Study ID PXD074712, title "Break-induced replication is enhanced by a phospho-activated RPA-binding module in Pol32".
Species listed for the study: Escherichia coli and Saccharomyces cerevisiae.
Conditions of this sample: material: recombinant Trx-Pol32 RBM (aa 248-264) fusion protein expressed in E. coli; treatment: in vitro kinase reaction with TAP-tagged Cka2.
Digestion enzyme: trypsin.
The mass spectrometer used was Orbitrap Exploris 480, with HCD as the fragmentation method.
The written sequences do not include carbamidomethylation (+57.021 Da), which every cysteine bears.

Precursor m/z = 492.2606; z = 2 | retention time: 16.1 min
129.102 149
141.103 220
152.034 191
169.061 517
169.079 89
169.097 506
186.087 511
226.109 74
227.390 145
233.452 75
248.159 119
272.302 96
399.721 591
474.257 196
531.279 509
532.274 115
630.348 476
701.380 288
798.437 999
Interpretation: GQPAVGPETK (prob. 99%)
Modified residues: none | Elemental formula: C42H70N12O15 | Theoretical neutral mass: 982.5084 Da | Error: -1.7 ppm | Intensity explained: 87% | From protein: Ferrienterobactin receptor (fepA, P05825)
Peaks accounted for: y1-H2O+ 129.102, internal PA-CO 141.103, b2-NH3+ 169.061, internal PA 169.097, b2+ 186.087, y2+ 248.159, y8++ 399.721, y4+ 474.257, y5+ 531.279, y6+ 630.348, y7+ 701.380, y8+ 798.437